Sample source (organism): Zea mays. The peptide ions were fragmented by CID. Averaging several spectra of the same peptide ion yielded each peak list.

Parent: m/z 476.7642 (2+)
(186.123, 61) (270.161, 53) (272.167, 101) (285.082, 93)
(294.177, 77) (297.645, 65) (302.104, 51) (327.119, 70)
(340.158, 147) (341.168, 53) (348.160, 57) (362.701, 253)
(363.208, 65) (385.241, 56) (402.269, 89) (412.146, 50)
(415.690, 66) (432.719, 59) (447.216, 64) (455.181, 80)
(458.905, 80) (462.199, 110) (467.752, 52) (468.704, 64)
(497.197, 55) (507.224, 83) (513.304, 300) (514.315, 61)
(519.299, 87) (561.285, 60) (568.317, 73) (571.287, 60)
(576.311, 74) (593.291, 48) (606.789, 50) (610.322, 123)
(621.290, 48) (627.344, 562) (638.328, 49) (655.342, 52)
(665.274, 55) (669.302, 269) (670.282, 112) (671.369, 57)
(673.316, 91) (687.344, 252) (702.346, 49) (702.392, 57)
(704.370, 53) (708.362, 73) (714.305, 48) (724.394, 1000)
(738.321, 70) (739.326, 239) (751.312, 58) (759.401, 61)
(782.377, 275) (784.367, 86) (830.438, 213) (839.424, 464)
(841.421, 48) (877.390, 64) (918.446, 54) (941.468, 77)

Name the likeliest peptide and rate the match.
IDPNQIPR - 99%

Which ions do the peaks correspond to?
272.17: y2+, 513.30: y4+, 627.34: y5+, 724.39: y6+, 362.70: y6++, 839.42: y7+, 610.32: y5-NH3+, 467.75: p-H2O++, 327.12: internal DPN, 340.16: internal PNQ, 455.18: internal DPNQ, 363.21: y6++ isotope, 514.32: y4+ isotope

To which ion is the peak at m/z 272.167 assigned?
m/z 272.167 = y2+; the last 2 residues (PR), charge 1+.